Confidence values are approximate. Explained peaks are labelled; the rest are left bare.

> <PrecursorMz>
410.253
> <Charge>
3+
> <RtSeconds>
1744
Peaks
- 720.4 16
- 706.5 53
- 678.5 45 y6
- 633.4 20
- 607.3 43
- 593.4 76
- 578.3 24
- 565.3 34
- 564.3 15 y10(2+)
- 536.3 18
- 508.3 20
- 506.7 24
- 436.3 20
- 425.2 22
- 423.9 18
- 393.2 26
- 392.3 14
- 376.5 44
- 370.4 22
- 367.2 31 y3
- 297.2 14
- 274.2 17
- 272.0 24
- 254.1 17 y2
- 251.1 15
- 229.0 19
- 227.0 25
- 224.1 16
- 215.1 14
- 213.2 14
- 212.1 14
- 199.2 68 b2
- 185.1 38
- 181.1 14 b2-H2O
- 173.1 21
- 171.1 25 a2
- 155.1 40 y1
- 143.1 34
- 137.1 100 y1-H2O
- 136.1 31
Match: TPESK[Label:13C(6)15N(2)]PTILVK[Label:13C(6)15N(2)] [very high]
Chemical formula: C43[13C]12H97N9[15N]4O17; Calculated monoisotopic mass: 1227.7409 Da; Matched intensity: 31%; Backbone bonds with an ion: 6 of 10; Order taken from the database: E3-K5, P6-I8

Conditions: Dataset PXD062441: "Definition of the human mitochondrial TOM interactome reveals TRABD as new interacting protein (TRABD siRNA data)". The sample under study is from Homo sapiens. SILAC-labelled HEK293 Flp-In T-REx cells, siRNA knockdown for 72 h, equal lysate amounts mixed, urea lysis, reduction/alkylation, tryptic in-solution digestion; Vanquish Neo UHPLC coupled to Orbitrap Ascend Tribrid. Experimental condition: strain: HEK293 Flp-In T-REx; material: whole cell lysate; medium: SILAC DMEM high glucose with 10% dialyzed FBS; time: 72 h after siRNA transfection; silac mix: TRABD siRNA versus non-targeting siRNA. Cleaved with trypsin. Tandem mass spectra were obtained on Orbitrap Ascend by means of HCD fragmentation. Fragments were measured at unit resolution, so match them within 0.5 m/z.